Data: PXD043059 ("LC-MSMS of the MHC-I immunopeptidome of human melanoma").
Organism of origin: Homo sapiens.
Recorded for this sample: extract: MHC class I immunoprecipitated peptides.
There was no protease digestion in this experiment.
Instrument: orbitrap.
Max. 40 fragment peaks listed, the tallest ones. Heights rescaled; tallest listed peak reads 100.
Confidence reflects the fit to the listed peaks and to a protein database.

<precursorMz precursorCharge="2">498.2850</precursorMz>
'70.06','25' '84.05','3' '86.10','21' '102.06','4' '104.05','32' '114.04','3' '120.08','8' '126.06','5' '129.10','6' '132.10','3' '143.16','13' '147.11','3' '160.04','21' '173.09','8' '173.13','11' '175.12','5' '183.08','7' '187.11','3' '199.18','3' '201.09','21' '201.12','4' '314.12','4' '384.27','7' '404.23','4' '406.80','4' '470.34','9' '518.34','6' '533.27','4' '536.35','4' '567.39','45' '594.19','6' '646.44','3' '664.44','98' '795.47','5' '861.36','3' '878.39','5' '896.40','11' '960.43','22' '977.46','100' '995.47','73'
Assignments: 664.44 y6; 567.39 y5; 104.05 imm. M; 70.06 imm. P; 201.09 b2; 86.10 imm. L/I; 470.34 y4; 173.09 a2; 183.08 b2-H2O; 129.10 y1-H2O; 518.34 int(PPPLL); 314.12 b3-H2O; 102.06 a1; 147.11 y1; 84.05 imm. E-H2O
Interpretation: EAMPPPLLK [0.99]
Modified residues: none; Molecular formula: C46H78N10O12S; Error: +3.3 ppm; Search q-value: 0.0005; From protein: E3 ubiquitin-protein ligase DZIP3 (DZIP3, Q86Y13); Residues the ladder does not order: E1-A2, P6-L8